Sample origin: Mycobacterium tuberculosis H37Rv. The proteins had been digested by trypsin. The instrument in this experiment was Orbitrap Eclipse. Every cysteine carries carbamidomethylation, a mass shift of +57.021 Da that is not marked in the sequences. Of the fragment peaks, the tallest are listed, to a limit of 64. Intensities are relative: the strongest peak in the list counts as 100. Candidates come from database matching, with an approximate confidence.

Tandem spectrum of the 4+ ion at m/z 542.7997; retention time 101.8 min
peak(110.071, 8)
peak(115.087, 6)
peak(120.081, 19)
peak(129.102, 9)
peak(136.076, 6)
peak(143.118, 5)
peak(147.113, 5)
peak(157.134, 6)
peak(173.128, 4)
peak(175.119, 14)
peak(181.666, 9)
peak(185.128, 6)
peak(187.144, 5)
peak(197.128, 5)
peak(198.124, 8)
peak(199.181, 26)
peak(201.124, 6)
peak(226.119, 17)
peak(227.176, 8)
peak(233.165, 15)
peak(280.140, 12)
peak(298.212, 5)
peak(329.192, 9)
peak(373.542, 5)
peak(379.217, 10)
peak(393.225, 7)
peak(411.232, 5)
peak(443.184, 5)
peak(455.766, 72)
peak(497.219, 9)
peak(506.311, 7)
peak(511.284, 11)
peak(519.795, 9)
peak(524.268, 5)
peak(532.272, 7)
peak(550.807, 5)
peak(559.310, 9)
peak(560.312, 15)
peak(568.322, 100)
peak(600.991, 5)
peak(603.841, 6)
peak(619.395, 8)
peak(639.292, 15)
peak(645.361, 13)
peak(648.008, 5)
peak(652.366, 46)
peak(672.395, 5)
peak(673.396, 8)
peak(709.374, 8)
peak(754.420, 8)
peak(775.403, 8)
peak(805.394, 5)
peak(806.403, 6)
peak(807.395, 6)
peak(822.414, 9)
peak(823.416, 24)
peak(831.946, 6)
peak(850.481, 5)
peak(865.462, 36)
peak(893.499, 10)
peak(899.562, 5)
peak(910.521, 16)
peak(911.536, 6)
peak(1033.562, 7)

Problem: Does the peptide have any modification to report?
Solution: No, none to report.

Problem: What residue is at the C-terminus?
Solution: Residue: arginine (R).

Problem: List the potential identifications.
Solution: LIAAHLMDPAPQPSQLRPGR [0.99]

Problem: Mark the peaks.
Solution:
175.119 y1
329.192 y3
910.521 y8
455.766 y8++
519.795 y9++
568.322 y10++
379.217 y10+++
603.841 y11++
652.366 y12++
775.403 y14++
831.946 y15++
648.008 y18+++
227.176 b2
298.212 b3
506.311 b5
619.395 b6
865.462 b8
1033.562 b10
893.499 y8-NH3
511.284 y9-NH3++
559.310 y10-H2O++
199.181 a2
157.134 internal-IA-CO
185.128 internal-IA
198.124 internal-PQ-CO
226.119 internal-PQ
280.140 internal-AAH
393.225 internal-IAAH
497.219 internal-HLMD
110.071 immonium H